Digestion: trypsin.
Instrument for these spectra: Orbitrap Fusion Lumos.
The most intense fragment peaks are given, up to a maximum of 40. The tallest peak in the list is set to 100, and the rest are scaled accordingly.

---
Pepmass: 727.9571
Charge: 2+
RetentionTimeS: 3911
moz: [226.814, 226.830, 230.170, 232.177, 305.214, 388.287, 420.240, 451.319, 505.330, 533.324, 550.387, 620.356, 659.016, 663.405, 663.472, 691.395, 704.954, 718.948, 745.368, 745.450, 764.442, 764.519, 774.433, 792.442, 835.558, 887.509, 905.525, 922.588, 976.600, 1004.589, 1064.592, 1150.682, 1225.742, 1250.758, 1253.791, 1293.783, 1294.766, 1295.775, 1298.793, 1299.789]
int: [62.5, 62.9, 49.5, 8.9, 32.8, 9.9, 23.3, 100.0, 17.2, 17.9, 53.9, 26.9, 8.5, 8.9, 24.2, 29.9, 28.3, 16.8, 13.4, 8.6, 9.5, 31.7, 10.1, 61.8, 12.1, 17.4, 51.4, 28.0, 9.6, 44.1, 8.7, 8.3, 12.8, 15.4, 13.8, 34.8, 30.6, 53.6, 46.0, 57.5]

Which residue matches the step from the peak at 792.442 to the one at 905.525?
Gap of 113.083 observed, consistent with residue mass 113.084 for leucine or isoleucine (L/I).

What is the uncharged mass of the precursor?
The neutral mass is 1453.900 Da, from (m/z − 1.00728) × 2.

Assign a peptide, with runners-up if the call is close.
[TMTpro]-S[Formyl]ISATLVK[TMTpro] (good)

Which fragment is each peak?
tag ion (305.214), b1+ (420.240), y1+ (451.319), a2+ (505.330), b2+ (533.324), y2+ (550.387), b3+ (620.356), y3+ (663.472), b4+ (691.395), prec-H2O++ (718.948), a5+ (764.442), y4+ (764.519), b5-H2O+ (774.433), b5+ (792.442), y5+ (835.558), b6-H2O+ (887.509), b6+ (905.525), y6+ (922.588), a7+ (976.600), b7+ (1004.589)

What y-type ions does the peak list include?
y1, y2, y3, y4, y5 and y6.

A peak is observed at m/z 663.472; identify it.
Assignment for m/z 663.472: y3+, i.e. the last 3 residues (LVK), charge 1+.

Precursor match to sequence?
Computed m/z 727.9573, giving -0.3 ppm error.

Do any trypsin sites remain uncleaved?
No, none.